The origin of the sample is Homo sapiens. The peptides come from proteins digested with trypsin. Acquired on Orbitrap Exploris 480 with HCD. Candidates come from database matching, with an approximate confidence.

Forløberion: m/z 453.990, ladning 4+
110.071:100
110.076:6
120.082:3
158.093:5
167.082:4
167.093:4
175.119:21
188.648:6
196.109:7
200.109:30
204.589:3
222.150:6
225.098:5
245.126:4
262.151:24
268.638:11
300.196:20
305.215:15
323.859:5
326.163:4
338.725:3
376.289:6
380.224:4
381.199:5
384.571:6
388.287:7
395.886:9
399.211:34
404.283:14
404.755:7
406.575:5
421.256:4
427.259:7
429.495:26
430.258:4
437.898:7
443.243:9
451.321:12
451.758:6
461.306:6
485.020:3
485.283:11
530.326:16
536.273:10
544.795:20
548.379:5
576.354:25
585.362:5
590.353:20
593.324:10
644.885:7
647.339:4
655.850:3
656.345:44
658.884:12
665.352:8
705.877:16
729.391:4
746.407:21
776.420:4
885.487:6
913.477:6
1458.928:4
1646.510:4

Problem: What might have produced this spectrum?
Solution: (+304.21)-VGS(+79.97)PWRPLHHSR
Posterior probability: 0.99

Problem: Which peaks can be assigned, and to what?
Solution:
175.12: y1
262.15: y2
399.21: y3
200.11: y3 2+
536.27: y4
268.64: y4 2+
746.41: y6
451.76: y7 2+
544.80: y8 2+
593.32: y9 2+
395.89: y9 3+
404.28: b1
461.31: b2
158.09: y1-NH3
245.13: y2-NH3
381.20: y3-H2O
885.49: y7-NH3
443.24: y7-NH3 2+
656.35: y11-H3PO4 2+
530.33: b3-H3PO4
485.28: b6-H3PO4 2+
590.35: b8-H3PO4 2+
658.88: b9-H3PO4 2+
376.29: a1
429.50: parent-H3PO4 4+
225.10: int. HS
110.07: immonium H
305.22: intact tag

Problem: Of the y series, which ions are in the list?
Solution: y1, y2, y3, y4, y6, y7, y8 and y9.

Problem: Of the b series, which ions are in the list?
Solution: b1 and b2.

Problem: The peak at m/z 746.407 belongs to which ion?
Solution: You are looking at y6 at m/z 746.407, which corresponds to the last 6 residues (PLHHSR), charge 1+.

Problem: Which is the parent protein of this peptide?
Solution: Centriolar satellite-associated tubulin polyglutamylase complex regulator 1 (CSTPP1, Q9H6J7), residues 302 to 313.